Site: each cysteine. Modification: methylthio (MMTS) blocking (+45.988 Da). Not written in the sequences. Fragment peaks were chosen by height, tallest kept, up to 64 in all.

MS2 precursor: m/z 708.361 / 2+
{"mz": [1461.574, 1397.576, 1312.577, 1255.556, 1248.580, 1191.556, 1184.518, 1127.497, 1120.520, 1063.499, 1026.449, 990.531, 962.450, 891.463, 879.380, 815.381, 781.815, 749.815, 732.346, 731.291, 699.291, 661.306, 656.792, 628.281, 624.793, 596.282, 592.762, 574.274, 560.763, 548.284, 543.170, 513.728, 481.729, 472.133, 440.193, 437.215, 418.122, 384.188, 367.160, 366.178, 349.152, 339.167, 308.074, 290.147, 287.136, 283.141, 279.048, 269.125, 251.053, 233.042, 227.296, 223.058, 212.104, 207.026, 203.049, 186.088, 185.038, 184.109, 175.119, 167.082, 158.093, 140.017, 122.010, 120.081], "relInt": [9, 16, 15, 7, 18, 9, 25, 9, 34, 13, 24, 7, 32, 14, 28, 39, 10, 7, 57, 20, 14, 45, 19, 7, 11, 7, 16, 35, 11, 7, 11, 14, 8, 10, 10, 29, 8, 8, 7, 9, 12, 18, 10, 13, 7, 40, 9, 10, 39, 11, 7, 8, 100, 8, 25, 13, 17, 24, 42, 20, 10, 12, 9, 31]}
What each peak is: immonium F (120.081), y1-NH3 (158.093), y1 (175.119), y2-NH3 (287.136), y4 (548.284), y7 (891.463), y8 (990.531)
ID: PAEQVTLEPFER [possible, 60%]
Precursor neutral mass: 1414.707 Da

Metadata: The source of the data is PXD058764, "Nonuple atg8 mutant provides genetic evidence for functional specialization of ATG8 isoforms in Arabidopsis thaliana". The sample derives from Arabidopsis thaliana. Digestion protease: trypsin. The measurements used Orbitrap Exploris 480 as the mass spectrometer and HCD for fragmentation.